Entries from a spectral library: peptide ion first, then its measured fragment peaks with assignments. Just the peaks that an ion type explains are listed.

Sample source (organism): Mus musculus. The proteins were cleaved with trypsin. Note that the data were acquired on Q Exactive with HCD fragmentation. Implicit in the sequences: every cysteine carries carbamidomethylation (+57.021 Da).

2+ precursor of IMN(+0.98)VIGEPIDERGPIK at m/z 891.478
<peaks>
129.103[11%] y1-H2O
130.086[5%] y1-NH3
147.113[7%] y1
187.108[3%] internal N(+0.98)V-CO
213.160[6%] internal VI
215.102[5%] internal N(+0.98)V
217.137[17%] a2
245.132[13%] b2
247.075[3%] internal MN(+0.98)
328.187[9%] internal N(+0.98)VI
346.143[15%] internal MN(+0.98)V
360.159[57%] b3
414.268[3%] y4
431.233[27%] a4
459.228[48%] b4
512.791[8%] y9++
570.372[7%] y5
572.312[9%] b5
605.826[9%] y11++
662.367[12%] y12++
699.416[33%] y6
711.901[19%] y13++
758.378[13%] b7
769.418[13%] y14++
814.441[8%] y7
1006.568[3%] y9-H2O
1024.579[100%] y9
1083.538[3%] b10
1153.613[10%] y10
1210.644[92%] y11
1323.730[37%] y12
1537.809[9%] y14
</peaks>
Match probability: 0.99

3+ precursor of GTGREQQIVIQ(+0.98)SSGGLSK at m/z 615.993
<peaks>
129.103[44%] y1-H2O
130.087[21%] y1-NH3
147.113[25%] y1
173.129[68%] internal LS-CO
185.165[24%] internal IV-CO
201.124[15%] internal LS
213.160[16%] internal IV
215.140[12%] internal IQ(+0.98)-CO
234.145[12%] y2
243.135[15%] internal IQ(+0.98)
370.179[16%] b7-H2O++
370.674[13%] b7-NH3++
379.185[22%] b7++
426.719[16%] b8-H2O++
427.218[20%] b8-NH3++
435.724[29%] b8++
461.272[14%] y5
485.265[24%] b9++
548.305[20%] y6
629.301[6%] b6
635.336[63%] y7
746.370[15%] y8-H2O
757.362[58%] b7
764.379[73%] y8
842.452[26%] a8
870.446[52%] b8
877.465[100%] y9
969.517[36%] b9
976.533[48%] y10
</peaks>
Match probability: 0.99

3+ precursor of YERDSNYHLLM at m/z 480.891
<peaks>
104.053[21%] M immonium
110.072[100%] H immonium
136.076[49%] Y immonium
150.059[51%] y1
251.152[4%] internal HL
263.143[7%] y2
524.712[11%] b8-NH3++
581.253[7%] b9-NH3++
589.760[28%] b9++
639.301[5%] y10++
646.308[5%] b10++
765.316[13%] b6
900.387[8%] a7
911.360[4%] b7-NH3
928.381[46%] b7
1065.433[6%] b8
</peaks>
Match probability: 0.99